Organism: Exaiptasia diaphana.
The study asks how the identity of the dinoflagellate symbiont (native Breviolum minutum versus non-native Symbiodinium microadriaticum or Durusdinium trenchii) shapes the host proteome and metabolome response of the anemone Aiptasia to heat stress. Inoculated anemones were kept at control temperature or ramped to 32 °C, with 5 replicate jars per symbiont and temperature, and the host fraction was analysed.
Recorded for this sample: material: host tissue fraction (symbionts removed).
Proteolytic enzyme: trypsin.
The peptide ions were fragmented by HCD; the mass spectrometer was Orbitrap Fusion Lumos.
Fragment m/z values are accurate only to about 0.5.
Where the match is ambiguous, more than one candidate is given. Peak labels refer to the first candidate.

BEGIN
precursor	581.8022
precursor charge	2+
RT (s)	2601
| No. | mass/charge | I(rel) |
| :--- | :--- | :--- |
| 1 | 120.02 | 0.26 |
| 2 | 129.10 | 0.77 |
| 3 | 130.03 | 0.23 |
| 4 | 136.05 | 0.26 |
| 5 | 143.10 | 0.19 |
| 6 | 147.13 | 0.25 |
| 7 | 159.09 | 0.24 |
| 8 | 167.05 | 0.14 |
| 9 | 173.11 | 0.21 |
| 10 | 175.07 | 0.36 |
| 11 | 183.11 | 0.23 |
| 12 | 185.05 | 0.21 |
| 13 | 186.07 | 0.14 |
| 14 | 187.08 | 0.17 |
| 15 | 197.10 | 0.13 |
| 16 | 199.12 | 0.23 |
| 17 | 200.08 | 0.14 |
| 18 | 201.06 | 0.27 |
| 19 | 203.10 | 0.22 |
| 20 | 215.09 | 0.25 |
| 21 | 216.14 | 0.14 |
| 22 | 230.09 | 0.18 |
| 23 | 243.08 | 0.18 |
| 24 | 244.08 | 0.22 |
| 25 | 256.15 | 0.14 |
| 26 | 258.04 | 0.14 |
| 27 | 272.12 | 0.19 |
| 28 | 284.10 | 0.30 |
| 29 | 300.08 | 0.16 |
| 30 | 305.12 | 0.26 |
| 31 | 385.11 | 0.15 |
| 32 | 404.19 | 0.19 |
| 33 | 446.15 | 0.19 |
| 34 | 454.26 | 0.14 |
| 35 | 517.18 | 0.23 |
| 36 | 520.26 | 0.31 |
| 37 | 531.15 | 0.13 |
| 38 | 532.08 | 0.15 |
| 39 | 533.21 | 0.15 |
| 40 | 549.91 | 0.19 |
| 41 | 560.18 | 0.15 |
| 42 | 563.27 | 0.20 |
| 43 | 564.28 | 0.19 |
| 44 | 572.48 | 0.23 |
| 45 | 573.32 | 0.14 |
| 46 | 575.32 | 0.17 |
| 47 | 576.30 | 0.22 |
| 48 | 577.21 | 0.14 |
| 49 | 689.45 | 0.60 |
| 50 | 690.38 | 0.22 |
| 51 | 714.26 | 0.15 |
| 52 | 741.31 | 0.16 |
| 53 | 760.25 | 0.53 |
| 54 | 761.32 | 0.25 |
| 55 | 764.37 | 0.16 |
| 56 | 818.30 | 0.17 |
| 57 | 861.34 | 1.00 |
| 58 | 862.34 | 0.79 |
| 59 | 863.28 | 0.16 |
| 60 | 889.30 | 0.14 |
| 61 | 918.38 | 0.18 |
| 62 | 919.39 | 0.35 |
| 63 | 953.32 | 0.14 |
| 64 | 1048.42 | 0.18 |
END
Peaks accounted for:
147.13	y1
305.12	y3
404.19	y4
517.18	y5
689.45	y6
760.25	y7
861.34	y8
203.10	b2
129.10	y1-H2O
201.06	y2-NH3
185.05	b2-H2O
284.10	b3-H2O
385.11	b4-H2O
741.31	b7-H2O
175.07	a2
690.38	y6 13C
761.32	y7 13C
Candidate peptides:
1) DSVTAD(cam)IVSAK | 75%
Neutral mass: 1161.590 Da